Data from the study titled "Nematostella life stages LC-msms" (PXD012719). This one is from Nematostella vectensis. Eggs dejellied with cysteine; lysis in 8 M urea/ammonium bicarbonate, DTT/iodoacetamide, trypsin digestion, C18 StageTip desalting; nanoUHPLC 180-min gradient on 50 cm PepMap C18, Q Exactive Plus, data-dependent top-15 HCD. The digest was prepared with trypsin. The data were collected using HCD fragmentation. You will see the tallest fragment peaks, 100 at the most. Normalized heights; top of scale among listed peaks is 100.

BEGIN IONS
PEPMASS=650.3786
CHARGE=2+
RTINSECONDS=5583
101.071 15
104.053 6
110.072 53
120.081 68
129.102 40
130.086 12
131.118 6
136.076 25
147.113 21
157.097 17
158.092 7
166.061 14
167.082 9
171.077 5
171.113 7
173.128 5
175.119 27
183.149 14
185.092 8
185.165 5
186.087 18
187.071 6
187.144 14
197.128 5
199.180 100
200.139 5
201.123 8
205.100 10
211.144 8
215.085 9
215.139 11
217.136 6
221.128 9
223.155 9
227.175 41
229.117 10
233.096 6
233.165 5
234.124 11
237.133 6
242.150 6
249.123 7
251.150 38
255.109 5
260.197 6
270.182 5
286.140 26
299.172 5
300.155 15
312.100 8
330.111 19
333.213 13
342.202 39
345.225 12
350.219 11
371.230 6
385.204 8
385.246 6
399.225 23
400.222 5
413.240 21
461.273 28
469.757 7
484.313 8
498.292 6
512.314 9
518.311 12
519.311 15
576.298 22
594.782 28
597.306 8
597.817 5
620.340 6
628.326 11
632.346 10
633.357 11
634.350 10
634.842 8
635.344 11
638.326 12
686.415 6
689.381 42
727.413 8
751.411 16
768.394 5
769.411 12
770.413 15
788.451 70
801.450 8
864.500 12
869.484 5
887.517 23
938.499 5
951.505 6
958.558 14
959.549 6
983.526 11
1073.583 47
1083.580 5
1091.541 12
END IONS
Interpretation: LLDAVVLDGASVK (99%)
PTMs: none; Intensity explained: 41%; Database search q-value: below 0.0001; Source protein: Uncharacterized protein (NEMVEDRAFT_v1g241950, A7S0B2); Location: 73-85; Order not fixed by the main ion series: G9-A10, S11-V12
Assigned peaks: 129.102: y1-H2O, 130.086: y1-NH3, 147.113: y1, 199.180: a2, 227.175: b2, 270.182: int. AVV, 286.140: int. DAV, 300.155: int. LDA, 333.213: y3, 342.202: b3, 385.246: a4, 399.225: int. LDAV, 413.240: b4, 461.273: y5, 576.298: y6, 689.381: y7, 788.451: y8, 887.517: y9, 958.558: y10, 1073.583: y11